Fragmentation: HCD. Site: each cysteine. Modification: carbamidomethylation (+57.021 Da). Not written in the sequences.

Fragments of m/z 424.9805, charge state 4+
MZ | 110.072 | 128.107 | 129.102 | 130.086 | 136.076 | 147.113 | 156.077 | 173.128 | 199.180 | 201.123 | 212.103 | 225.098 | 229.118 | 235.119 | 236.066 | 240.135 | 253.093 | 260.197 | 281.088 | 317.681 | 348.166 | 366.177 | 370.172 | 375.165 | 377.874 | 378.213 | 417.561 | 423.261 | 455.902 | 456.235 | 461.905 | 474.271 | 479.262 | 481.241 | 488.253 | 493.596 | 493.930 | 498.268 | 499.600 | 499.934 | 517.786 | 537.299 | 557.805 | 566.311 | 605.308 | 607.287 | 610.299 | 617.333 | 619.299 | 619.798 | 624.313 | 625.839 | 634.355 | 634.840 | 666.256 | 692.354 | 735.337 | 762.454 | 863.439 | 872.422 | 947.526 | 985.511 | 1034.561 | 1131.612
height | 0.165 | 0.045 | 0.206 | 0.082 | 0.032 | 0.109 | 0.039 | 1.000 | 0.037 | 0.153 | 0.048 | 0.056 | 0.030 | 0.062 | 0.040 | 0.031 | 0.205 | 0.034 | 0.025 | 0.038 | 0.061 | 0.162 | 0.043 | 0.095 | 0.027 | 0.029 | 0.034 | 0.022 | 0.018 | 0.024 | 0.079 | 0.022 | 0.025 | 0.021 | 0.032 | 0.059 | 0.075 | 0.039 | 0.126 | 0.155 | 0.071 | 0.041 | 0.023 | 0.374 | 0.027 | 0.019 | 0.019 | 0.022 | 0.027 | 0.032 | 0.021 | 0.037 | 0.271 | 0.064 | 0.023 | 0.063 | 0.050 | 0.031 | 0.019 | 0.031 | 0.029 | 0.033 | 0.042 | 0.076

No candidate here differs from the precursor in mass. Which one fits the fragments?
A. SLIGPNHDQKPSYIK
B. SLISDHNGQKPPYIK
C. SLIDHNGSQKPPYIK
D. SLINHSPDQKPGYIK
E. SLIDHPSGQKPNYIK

E
Looking at matched b and y ions, we get 8 for A, 8 for B, 12 for C, 8 for D and 19 for E.

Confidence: 99%
Peak labels:
y1: 147.11
y2: 260.20
y3: 423.26
y4: 537.30
y5: 634.36
y5++: 317.68
y6: 762.45
y8: 947.53
y8++: 474.27
y9: 1034.56
y9++: 517.79
y10: 1131.61
y10++: 566.31
y10+++: 377.87
y11++: 634.84
y12++: 692.35
y12+++: 461.91
y13+++: 499.60
b2: 201.12
y1-H2O: 129.10
y1-NH3: 130.09
y5-NH3: 617.33
y11-H2O++: 625.84
a2: 173.13
int(PN): 212.10
int(DH-CO): 225.10
int(ID): 229.12
int(HP): 235.12
int(DH): 253.09
int(IDH): 366.18
int(PSGQ): 370.17
int(PNY): 375.17
int(LIDH): 479.26
int(PNYI): 488.25
int(PSGQK): 498.27
Imm-H: 110.07
Imm-Y: 136.08
y10+++ M+1: 378.21
y13+++ M+1: 499.93